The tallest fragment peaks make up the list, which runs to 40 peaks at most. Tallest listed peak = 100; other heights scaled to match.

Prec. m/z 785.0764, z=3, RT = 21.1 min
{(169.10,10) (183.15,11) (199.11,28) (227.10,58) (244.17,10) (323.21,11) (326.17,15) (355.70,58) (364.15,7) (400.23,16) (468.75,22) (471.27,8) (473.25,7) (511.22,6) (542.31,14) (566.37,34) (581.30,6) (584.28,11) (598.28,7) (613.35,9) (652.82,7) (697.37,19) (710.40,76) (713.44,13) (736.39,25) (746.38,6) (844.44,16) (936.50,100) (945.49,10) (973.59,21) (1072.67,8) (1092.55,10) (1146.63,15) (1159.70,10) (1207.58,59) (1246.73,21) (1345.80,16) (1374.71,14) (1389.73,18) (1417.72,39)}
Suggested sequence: RGSGPEIFTFDPLPEPAAAPAGR
Match confidence: 99%
Mods: none
Molecular formula: C106H161N29O32
Calculated mass: 2352.1862 Da
Precursor error: +9.0 ppm
Cleavages seen: 13 of 22
Protein: Radiation-inducible immediate-early gene IEX-1 (IER3, P46695)
Residues: 29-51
Protein's organism: Homo sapiens
Observed mass: 2352.207 Da
Order not fixed by the main ion series: R1-E6, P14-E15, P20-R23
Peak labels: 169.10 = int. PA, 199.11 = int. PE-CO, 227.10 = int. PE, 326.17 = int. DPL, 355.70 = y8++, 364.15 = int. TFD, 400.23 = y4+, 468.75 = y10++, 471.27 = y5+, 473.25 = b9++, 511.22 = int. FTFD, 542.31 = y6+, 584.28 = b6+, 613.35 = y7+, 652.82 = b12++, 697.37 = b7+, 710.40 = y8+, 746.38 = y15-H2O++, 844.44 = b8+, 936.50 = y10+, 945.49 = b9+, 1092.55 = b10+, 1146.63 = y12+, 1207.58 = b11+, 1389.73 = a13+, 1417.72 = b13+

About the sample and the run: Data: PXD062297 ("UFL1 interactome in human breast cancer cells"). Sampled organism(s): Homo sapiens. Experimental condition: strain: MDA-MB-231; material: cells; genotype: stable expression of Flag-UFL1; treatment: MG132; anti-Flag pull-down of Flag-UFL1; time: 6 h MG132; extract: anti-Flag immunoprecipitate, in-gel tryptic digest. enzyme=trypsin. The fragmentation method was HCD, and the measurements were made on Q Exactive.